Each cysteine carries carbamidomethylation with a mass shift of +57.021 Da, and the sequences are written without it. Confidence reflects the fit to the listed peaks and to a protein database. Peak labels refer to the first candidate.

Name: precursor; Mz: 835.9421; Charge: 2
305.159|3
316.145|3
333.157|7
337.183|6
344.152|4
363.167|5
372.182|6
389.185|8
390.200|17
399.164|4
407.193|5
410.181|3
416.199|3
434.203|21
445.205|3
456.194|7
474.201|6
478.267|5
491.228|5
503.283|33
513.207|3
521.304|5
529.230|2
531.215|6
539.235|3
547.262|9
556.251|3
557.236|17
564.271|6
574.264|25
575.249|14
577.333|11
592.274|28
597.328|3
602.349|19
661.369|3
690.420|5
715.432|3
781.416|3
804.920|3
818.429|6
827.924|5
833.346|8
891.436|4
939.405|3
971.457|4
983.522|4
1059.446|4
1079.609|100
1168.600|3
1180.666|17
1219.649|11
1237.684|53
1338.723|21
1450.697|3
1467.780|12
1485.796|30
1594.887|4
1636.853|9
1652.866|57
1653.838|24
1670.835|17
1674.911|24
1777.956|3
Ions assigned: y3+ = 390.200, y4+ = 503.283, y5+ = 602.349, y6+ = 715.432, y10+ = 1079.609, y11+ = 1180.666, y12+ = 1237.684, y13+ = 1338.723, y14+ = 1485.796, b3+ = 333.157, b4+ = 434.203, b5+ = 491.228, b6+ = 592.274, b12+ = 1168.600, y3-H2O+ = 372.182, y12-H2O+ = 1219.649, y14-H2O+ = 1467.780, b4-H2O+ = 416.199, b5-NH3+ = 474.201, b6-H2O+ = 574.264, b6-NH3+ = 575.249, b10-NH3+ = 939.405, a3+ = 305.159, NFT internal = 363.167, FTGT internal = 407.193, PD(-h2o)GLI internal = 478.267, PD(-h2o)GLIV internal = 577.333
Best match: ANFTGTPD(-h2o)GLIVIENK - probable
Mods: dehydration on D8 | Calculated monoisotopic mass: 1669.8675 Da | Explained intensity: 62% | Cleavages seen: 9 of 15 | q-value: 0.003 | Species: Flavobacterium johnsoniae | Observed mass: 1669.870 Da | Order taken from the database: A1-N2, P7-L10, E14-K16

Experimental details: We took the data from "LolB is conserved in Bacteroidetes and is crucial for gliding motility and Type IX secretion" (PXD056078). Sample from Flavobacterium johnsoniae. For digestion, trypsin was used. Note that the instrument was timsTOF Pro.